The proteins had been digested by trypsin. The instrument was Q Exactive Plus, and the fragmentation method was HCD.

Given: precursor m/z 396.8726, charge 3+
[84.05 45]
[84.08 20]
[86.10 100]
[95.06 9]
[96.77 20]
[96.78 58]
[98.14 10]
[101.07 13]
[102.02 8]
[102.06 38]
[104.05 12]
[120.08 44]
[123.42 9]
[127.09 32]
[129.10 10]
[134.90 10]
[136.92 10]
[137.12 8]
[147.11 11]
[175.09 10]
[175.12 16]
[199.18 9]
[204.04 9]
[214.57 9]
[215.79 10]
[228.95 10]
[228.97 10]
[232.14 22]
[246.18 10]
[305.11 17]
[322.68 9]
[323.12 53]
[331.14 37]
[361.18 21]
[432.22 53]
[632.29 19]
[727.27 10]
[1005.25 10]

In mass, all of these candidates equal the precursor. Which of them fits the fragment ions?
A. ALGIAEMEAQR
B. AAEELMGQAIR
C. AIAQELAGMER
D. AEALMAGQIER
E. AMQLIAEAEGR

E, AMQLIAEAEGR.

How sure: 0.99
Fragment ions: [(84.05, "immonium E-H2O"), (86.10, "immonium L/I"), (101.07, "immonium Q"), (102.06, "immonium E"), (104.05, "immonium M"), (175.09, "a2"), (175.12, "y1"), (232.14, "y2"), (331.14, "b3"), (361.18, "y3"), (432.22, "y4"), (632.29, "y6")]